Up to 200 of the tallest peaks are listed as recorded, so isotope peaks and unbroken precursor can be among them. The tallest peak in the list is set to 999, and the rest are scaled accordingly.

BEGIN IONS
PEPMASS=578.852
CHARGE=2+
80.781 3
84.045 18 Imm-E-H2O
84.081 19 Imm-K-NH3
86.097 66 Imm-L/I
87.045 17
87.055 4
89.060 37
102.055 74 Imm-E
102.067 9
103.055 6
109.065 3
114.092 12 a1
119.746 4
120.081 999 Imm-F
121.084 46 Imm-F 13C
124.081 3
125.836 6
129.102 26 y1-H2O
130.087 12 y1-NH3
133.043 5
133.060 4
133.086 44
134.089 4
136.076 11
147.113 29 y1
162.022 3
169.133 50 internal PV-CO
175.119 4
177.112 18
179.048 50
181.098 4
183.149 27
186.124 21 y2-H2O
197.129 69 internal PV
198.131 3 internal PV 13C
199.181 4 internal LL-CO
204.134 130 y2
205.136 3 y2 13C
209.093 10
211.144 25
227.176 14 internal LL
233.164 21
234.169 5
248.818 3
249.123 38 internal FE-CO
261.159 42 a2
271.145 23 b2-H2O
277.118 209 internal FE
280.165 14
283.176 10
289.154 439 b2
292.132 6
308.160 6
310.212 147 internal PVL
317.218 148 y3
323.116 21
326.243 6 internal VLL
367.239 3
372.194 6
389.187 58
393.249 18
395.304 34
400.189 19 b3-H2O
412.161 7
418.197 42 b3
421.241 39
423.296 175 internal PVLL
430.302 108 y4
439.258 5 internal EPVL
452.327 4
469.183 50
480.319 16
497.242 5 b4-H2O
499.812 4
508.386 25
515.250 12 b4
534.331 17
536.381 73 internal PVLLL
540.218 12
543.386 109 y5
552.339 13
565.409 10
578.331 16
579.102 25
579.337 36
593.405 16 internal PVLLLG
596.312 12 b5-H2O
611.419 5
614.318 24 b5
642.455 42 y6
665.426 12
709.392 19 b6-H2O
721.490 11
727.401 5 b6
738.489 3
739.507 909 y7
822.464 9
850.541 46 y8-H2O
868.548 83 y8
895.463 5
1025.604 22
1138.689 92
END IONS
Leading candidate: (fo)-IFEPVLLLGK - uncertain, 55%
Neutral mass: 1155.689 Da

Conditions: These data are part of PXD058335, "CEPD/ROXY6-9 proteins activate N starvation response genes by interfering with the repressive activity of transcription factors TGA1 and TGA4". The sample derives from Arabidopsis thaliana. Recorded for this sample: strain: Col-0; material: root; treatment: biotin 150 µM, 1 h; extract: streptavidin pull-down of biotinylated proteins. Enzyme: trypsin. Data were collected on Q Exactive HF. Fragment m/z values are singly charged equivalents where a charge could be assigned, and as recorded otherwise.